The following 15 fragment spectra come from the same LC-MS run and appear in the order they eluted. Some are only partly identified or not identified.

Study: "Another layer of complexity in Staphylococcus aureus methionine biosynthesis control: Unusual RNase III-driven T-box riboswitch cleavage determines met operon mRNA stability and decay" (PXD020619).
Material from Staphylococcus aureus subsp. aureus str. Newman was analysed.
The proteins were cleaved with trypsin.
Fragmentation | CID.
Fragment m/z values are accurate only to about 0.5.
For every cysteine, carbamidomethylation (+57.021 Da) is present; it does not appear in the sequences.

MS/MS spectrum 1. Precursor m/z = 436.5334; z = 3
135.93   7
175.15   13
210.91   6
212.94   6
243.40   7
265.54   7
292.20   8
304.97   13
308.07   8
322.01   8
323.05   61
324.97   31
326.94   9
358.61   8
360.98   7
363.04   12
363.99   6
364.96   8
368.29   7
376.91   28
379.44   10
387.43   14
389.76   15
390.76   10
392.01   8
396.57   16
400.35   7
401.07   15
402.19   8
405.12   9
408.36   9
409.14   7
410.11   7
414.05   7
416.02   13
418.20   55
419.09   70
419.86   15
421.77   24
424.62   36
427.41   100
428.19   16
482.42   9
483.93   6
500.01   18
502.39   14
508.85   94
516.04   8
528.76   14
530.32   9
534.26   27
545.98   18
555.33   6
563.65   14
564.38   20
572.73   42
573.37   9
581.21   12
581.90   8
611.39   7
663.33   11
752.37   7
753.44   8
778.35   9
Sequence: YKTHDEN[+0.9840]NSAK [medium]; YKTHDENN[+0.9840]SAK [very low]
Localization is not certain.
Identified fragments (top candidate):
* 292.20 = b2
* 323.05 = b5^2
* 389.76 = y7^2
* 419.09 = y4
* 502.39 = b8^2
* 508.85 = y9^2
* 530.32 = b4
* 534.26 = y5
* 545.98 = b9^2
* 572.73 = y10^2
* 581.21 = b10^2
* 663.33 = y6
* 778.35 = y7

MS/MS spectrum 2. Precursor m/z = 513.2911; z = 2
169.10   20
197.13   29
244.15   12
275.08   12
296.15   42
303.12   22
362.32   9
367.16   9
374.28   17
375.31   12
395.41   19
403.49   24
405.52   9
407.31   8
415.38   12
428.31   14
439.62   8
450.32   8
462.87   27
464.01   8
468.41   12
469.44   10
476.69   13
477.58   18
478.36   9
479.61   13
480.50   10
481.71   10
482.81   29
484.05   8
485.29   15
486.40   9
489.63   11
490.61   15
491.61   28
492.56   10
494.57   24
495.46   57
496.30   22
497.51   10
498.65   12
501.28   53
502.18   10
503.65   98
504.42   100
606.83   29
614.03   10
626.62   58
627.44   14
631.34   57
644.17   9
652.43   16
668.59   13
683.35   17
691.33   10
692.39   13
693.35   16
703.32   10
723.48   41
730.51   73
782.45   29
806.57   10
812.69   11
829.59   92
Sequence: [+26.0157]-AVVVQEAQR [fairly high]
Identified fragments:
* 169.10 = a2
* 197.13 = b2
* 296.15 = b3
* 303.12 = y2
* 374.28 = y3
* 395.41 = b4
* 504.42 = precursor-H2O^2
* 631.34 = y5
* 652.43 = b6
* 723.48 = b7
* 730.51 = y6
* 829.59 = y7

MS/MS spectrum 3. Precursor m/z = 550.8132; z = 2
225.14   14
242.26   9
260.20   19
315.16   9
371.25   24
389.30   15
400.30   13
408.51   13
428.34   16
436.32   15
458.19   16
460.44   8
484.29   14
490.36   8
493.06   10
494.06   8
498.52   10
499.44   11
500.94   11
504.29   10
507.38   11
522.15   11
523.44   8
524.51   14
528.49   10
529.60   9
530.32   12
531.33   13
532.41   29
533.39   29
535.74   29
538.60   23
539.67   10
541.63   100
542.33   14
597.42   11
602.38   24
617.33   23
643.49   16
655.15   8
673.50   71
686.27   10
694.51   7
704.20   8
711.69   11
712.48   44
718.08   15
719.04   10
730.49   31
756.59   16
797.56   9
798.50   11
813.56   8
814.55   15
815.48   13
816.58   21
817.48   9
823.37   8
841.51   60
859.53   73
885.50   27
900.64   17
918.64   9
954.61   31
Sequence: [+26.0157]-SKEIIDELK [fairly high]
Identified fragments:
* 225.14 = b2-NH3
* 242.26 = b2 or y2-H2O
* 260.20 = y2
* 371.25 = b3
* 389.30 = y3
* 484.29 = b4
* 504.29 = y4
* 541.63 = precursor-H2O^2
* 597.42 = b5
* 617.33 = y5
* 694.51 = b6-H2O
* 712.48 = b6
* 730.49 = y6
* 841.51 = b7
* 859.53 = y7
* 954.61 = b8

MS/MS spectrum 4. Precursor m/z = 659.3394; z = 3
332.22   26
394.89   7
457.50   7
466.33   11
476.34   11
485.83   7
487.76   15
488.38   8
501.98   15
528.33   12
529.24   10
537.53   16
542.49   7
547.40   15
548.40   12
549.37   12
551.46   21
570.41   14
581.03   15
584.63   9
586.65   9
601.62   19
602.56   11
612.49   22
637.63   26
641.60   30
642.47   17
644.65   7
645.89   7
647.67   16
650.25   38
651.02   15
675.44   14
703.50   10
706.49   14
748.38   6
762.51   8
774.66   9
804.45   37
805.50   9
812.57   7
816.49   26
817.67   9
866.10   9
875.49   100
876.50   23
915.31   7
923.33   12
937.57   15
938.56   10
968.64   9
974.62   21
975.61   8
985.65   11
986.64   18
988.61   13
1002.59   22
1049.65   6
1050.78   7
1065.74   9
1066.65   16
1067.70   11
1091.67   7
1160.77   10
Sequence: MNKTDLIN[+0.9840]AVAEQADLTK [fairly high]
Identified fragments:
* 466.33 = b8^2
* 476.34 = y4
* 487.76 = y9^2
* 501.98 = b9^2
* 542.49 = b10-H2O^2
* 547.40 = y5
* 551.46 = b10^2
* 581.03 = y11^2
* 637.63 = y12^2
* 675.44 = y6
* 703.50 = b6
* 706.49 = b13-H2O^2
* 804.45 = y7
* 805.50 = y7 iso1
* 816.49 = b7
* 817.67 = b7 iso1
* 866.10 = y16^2
* 875.49 = y8
* 876.50 = y8 iso1
* 923.33 = y17^2
* 974.62 = y9
* 975.61 = y9 iso1
* 1002.59 = b9
* 1160.77 = y11

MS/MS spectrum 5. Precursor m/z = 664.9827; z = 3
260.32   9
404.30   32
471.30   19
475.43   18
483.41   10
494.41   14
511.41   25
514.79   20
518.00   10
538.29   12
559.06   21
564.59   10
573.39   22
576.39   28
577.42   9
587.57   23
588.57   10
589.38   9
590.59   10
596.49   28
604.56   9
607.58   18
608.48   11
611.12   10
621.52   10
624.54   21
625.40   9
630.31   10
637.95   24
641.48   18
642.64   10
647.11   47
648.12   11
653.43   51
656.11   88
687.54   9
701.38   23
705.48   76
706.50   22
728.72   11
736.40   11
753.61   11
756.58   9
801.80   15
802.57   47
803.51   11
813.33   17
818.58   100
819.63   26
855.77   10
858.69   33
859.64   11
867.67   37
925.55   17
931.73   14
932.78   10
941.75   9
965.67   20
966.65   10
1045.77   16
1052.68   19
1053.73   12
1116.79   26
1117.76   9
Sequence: KHFDLN[+0.9840]GQSYTYYDLK [fairly high]
Identified fragments:
* 260.32 = y2
* 471.30 = b8^2
* 511.41 = b4-NH3
* 514.79 = b9^2
* 538.29 = y4
* 587.57 = b10-H2O^2
* 596.49 = b10^2
* 624.54 = b5-NH3
* 625.40 = b5-NH3 iso1
* 641.48 = b5
* 647.11 = b11^2
* 701.38 = y5
* 728.72 = b12^2
* 756.58 = b6
* 802.57 = y6
* 803.51 = y6 iso1
* 858.69 = b14-H2O^2
* 867.67 = b14^2
* 941.75 = b8
* 965.67 = y7
* 966.65 = y7 iso1
* 1052.68 = y8
* 1053.73 = y8 iso1

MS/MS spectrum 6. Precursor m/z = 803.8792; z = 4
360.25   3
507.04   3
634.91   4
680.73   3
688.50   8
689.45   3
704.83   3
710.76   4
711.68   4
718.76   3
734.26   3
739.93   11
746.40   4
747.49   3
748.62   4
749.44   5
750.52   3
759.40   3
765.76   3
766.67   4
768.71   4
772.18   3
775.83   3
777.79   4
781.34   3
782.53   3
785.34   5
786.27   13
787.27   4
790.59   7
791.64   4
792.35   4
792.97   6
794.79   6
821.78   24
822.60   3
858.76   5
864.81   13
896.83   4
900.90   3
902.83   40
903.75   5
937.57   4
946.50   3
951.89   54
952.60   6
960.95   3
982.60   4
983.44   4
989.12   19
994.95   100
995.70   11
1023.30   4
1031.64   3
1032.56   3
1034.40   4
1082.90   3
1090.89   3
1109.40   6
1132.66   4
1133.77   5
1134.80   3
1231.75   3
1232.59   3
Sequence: TEEFNESMINDIKEGDKVTGEVQQVEDK picked at isotope +1 [fairly high]
Identified fragments:
* 360.25 = b3
* 746.40 = y6
* 821.78 = y22^3 or y15-H2O^2
* 864.81 = y23^3
* 902.83 = y24^3
* 951.89 = y17^2 or y25^3
* 994.95 = y26^3
* 1132.66 = y10

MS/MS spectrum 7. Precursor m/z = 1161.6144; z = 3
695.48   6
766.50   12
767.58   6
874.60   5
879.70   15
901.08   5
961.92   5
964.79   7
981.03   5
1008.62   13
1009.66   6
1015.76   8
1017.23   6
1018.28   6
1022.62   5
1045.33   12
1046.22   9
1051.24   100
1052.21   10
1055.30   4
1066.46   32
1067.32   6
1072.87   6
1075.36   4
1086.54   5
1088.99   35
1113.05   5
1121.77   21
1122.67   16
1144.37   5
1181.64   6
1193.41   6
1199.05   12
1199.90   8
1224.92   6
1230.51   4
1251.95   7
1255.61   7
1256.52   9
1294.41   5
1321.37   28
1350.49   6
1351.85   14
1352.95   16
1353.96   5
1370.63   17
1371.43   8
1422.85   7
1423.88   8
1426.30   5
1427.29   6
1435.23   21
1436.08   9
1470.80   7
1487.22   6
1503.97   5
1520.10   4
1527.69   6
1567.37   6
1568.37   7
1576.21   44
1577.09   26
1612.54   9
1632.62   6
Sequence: FALPNAEVMIHQ[+0.9840]PLGGAQGQATEIEIAANHILK [very low]; FALPNAEVMIHQPLGGAQGQ[+0.9840]ATEIEIAANHILK [very low]; FALPNAEVMIHQPLGGAQ[+0.9840]GQATEIEIAANHILK [very low]
Localization is not certain.
Identified fragments (top candidate):
* 695.48 = y6
* 766.50 = y7
* 767.58 = y7 iso1
* 874.60 = b17^2
* 879.70 = y8
* 1008.62 = y9
* 1009.66 = y9 iso1
* 1051.24 = y30^3
* 1066.46 = y21^2 or b21^2
* 1088.99 = y31^3
* 1121.77 = y10
* 1122.67 = y10 iso1
* 1181.64 = b23^2
* 1199.05 = y23^2
* 1321.37 = y25^2
* 1351.85 = y12
* 1370.63 = y26^2
* 1422.85 = y13
* 1423.88 = y13 iso1
* 1435.23 = y27^2
* 1470.80 = y28^2
* 1576.21 = y30^2
* 1612.54 = b31^2

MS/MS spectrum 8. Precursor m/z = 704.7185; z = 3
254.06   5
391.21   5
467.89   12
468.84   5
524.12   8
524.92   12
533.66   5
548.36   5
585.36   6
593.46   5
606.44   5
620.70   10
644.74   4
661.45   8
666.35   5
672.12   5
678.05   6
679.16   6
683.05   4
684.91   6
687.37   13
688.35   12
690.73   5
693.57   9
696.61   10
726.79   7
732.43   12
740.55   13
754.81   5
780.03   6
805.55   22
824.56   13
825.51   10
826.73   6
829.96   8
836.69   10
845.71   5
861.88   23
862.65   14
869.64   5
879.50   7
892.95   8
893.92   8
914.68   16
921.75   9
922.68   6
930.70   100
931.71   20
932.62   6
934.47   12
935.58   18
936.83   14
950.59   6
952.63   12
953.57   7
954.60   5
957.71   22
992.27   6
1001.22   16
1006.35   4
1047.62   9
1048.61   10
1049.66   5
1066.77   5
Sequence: [+26.0157]-VQHLTAEEIIQYISDAKK [medium]
Identified fragments:
* 391.21 = b3
* 467.89 = b8^2
* 533.66 = y9^2
* 548.36 = y5
* 620.70 = y16^3
* 661.45 = y6
* 805.55 = b7
* 824.56 = y7
* 861.88 = y15^2
* 934.47 = b8
* 935.58 = y8-NH3
* 952.63 = y8
* 953.57 = y8 iso1
* 1047.62 = b9
* 1048.61 = y9-NH3
* 1049.66 = y9-NH3 iso1

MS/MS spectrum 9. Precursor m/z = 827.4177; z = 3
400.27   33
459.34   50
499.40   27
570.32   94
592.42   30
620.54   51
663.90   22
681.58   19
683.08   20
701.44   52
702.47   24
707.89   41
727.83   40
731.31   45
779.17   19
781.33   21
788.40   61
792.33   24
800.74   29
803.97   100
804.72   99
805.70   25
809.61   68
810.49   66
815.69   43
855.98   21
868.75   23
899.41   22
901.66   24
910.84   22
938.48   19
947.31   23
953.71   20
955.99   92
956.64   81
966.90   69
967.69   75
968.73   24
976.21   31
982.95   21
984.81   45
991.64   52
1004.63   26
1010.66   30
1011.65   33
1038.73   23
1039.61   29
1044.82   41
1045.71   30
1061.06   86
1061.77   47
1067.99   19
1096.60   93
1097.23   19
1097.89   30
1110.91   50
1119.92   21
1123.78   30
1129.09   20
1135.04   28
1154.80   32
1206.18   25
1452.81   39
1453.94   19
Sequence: [+26.0157]-VNCVAPGPFWSPLQISGGQPQSK [low]
Identified fragments:
* 400.27 = b3
* 459.34 = y4
* 499.40 = b4
* 570.32 = b5
* 620.54 = y12^2
* 663.90 = y13^2
* 701.44 = y7
* 702.47 = y7 iso1
* 788.40 = y8
* 901.66 = y9
* 938.48 = b18-H2O^2
* 955.99 = y18^2
* 991.64 = y19^2
* 1011.65 = b19^2
* 1154.80 = b10

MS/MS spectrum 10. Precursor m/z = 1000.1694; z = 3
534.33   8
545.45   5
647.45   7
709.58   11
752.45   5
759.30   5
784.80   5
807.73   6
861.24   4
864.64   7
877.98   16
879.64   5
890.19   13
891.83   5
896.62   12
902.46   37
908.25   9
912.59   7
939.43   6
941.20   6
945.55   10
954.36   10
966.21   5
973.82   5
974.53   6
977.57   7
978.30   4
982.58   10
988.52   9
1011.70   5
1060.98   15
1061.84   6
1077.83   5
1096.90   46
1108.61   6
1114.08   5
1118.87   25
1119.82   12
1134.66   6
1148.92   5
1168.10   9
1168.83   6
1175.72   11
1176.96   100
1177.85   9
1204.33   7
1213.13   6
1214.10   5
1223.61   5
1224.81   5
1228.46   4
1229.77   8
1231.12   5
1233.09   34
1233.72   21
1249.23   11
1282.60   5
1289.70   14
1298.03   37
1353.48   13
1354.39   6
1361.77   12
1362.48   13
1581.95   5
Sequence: unassigned

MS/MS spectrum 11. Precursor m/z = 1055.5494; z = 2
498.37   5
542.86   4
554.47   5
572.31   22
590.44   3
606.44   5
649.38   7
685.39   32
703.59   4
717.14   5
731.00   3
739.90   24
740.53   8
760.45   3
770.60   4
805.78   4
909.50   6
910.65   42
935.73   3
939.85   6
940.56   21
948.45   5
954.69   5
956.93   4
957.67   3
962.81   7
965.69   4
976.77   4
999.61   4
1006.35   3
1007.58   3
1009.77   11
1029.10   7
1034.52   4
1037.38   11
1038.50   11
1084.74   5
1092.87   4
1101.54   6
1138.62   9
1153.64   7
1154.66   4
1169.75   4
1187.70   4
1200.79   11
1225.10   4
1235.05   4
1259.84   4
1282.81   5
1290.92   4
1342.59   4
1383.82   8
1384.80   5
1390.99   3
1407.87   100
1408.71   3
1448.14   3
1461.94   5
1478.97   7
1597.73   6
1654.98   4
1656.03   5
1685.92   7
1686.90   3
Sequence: [+26.0157]-EGLYTIPTAEVPLTNFYR [very low]
Identified fragments:
* 572.31 = b5-H2O
* 590.44 = b5
* 685.39 = b6-H2O
* 703.59 = b6
* 910.65 = y7
* 940.56 = y16-H2O^2
* 954.69 = b9-H2O
* 1009.77 = y8
* 1101.54 = b10
* 1138.62 = y9
* 1200.79 = b11
* 1407.87 = y12
* 1408.71 = y12 iso1

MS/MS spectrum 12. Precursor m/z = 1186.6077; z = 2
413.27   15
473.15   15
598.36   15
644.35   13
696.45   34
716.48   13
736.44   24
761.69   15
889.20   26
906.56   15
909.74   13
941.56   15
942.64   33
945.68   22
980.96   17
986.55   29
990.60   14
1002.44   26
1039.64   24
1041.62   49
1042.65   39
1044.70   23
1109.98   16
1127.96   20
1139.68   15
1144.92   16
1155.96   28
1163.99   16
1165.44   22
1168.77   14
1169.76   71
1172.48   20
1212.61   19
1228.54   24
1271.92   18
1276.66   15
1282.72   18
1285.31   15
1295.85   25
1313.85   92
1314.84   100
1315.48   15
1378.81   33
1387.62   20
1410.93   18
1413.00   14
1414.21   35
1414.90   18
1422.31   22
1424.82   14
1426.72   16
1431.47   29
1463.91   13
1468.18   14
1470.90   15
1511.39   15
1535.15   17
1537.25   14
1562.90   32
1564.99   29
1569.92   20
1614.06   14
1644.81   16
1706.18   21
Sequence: [+26.0157]-VGGELDVYTVPELEEVLTPMR [low]
Identified fragments:
* 696.45 = b7
* 716.48 = y6
* 942.64 = b9-H2O
* 1002.44 = y17^2
* 1041.62 = b10-H2O
* 1042.65 = b10-H2O iso1
* 1313.85 = y11

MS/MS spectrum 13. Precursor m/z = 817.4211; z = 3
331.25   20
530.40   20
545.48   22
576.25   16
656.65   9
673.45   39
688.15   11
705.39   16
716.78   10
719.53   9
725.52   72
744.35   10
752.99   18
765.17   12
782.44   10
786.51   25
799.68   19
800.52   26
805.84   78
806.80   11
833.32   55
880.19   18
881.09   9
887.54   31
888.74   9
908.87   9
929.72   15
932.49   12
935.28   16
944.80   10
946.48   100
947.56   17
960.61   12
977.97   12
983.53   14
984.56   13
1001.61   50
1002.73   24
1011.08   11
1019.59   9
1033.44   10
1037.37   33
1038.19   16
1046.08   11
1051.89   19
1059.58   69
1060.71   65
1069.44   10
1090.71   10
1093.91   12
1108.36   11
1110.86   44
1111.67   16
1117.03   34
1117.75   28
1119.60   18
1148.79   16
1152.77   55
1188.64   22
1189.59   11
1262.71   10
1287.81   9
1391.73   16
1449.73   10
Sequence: [+26.0157]-VSFTDEQLIENFNTLQDVLAK [medium]
Identified fragments:
* 331.25 = y3
* 545.48 = y5
* 576.25 = b5
* 673.45 = y6
* 705.39 = b6
* 725.52 = b12^2
* 752.99 = y13^2
* 782.44 = b13^2
* 786.51 = y7
* 800.52 = y14-H2O^2
* 833.32 = b7 or b14^2
* 887.54 = y8
* 888.74 = y8 iso1
* 946.48 = b8
* 947.56 = b8 iso1
* 1001.61 = y9
* 1002.73 = y9 iso1
* 1011.08 = b17^2
* 1046.08 = y18^2
* 1059.58 = b9
* 1117.03 = b19^2
* 1119.60 = y19^2
* 1148.79 = y10
* 1152.77 = b20^2
* 1188.64 = b10
* 1189.59 = b10 iso1
* 1262.71 = y11
* 1391.73 = y12
* 1449.73 = b12

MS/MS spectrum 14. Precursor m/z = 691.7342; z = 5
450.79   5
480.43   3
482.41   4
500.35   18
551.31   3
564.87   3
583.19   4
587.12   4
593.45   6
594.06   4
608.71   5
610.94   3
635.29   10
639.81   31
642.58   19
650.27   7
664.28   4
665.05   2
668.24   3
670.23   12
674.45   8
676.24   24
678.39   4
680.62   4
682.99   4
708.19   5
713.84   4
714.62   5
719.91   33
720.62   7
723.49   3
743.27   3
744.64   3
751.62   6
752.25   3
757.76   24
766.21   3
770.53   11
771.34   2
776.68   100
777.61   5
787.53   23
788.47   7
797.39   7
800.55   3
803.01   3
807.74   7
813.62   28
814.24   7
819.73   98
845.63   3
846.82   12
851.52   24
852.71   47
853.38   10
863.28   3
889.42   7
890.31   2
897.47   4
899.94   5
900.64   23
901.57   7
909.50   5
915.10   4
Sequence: [+26.0157]-VLNDDFGLVEGLMTTIHAYTGDQNTQDAPHR [medium]
Identified fragments:
* 500.35 = b9^2
* 583.19 = b5
* 642.58 = y17^3
* 670.23 = y12^2 or y18-H2O^3
* 676.24 = y18^3
* 719.91 = y19^3
* 723.49 = y6
* 757.76 = y20^3
* 776.68 = y21^3
* 787.53 = y14^2 or b7
* 819.73 = y22^3
* 852.71 = y23^3
* 900.64 = b8
* 901.57 = b8 iso1

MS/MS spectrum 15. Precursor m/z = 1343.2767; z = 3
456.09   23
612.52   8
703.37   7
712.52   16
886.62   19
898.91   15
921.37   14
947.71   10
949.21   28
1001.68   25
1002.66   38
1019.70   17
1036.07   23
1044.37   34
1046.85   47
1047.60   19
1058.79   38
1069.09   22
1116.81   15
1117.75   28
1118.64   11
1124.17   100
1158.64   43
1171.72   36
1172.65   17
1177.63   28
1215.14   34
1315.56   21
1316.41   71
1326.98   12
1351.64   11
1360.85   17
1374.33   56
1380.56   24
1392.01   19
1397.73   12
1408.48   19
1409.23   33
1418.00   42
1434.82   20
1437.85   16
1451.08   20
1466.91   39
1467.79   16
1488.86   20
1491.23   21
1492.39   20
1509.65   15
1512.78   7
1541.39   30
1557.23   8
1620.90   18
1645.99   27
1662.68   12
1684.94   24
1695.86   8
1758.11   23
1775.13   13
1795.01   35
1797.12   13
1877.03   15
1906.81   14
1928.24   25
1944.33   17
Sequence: DRGDQEVFVAELQEMQETQVDNDAYDDNEIEIIR picked at isotope +1 [low]; DRGDQEVFVAELQEMQETQVDNDAYDDN[+0.9840]EIEIIR [very low]
The extra dalton could be deamidation or an isotope peak.
Identified fragments (top candidate):
* 886.62 = y7
* 947.71 = b8
* 1001.68 = y8
* 1046.85 = b9
* 1116.81 = y9
* 1117.75 = b10 or b19^2
* 1491.23 = y25^2